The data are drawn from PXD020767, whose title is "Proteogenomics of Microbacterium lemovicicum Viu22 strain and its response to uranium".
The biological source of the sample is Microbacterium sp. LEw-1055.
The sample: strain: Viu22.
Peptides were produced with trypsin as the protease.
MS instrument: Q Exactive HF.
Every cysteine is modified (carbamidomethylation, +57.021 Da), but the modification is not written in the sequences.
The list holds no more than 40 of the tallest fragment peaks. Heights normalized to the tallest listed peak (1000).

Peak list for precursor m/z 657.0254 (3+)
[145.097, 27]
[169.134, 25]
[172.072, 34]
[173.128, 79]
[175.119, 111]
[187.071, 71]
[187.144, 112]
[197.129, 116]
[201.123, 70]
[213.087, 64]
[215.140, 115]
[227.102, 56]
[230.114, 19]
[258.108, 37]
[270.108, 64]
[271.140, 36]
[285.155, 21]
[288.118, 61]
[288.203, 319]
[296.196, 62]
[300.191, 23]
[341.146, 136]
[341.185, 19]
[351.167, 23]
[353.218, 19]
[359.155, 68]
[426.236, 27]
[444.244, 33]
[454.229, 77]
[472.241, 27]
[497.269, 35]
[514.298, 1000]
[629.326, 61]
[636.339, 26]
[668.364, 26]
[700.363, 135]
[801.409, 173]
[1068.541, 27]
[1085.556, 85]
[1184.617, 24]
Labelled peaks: {"y1 +R": 175.119, "y2 +L": 288.203, "y4 +PE": 514.298, "y5 +D": 629.326, "y6 +A": 700.363, "y7 +T": 801.409, "y10 +GNL": 1085.556, "y11 +V": 1184.617, "b3 +AGE": 258.108, "b4 +T": 359.155, "b5 +I": 472.241, "y4-NH3": 497.269, "y10-NH3": 1068.541, "b4-H2O": 341.146, "b5-H2O": 454.229, "b7-H2O": 668.364, "a3": 230.114, "a5": 444.244, "internal GN": 172.072, "internal TV-CO": 173.128, "internal GE": 187.071, "internal TI-CO": 187.144, "internal TI-H2O": 197.129, "internal TV": 201.123, "internal DP": 213.087, "internal TI": 215.140, "internal PE": 227.102, "internal GET-H2O": 270.108, "internal VGN": 271.140, "internal GNL": 285.155, "internal GET": 288.118, "internal TVV": 300.191}
Sequence: AGETIITVVGNLTADPELR
Certainty: 99%
Chemical formula: C85H145N23O30
Error: +0.8 ppm
Backbone bonds with an ion: 11 of 18
Measured neutral mass: 1968.054 Da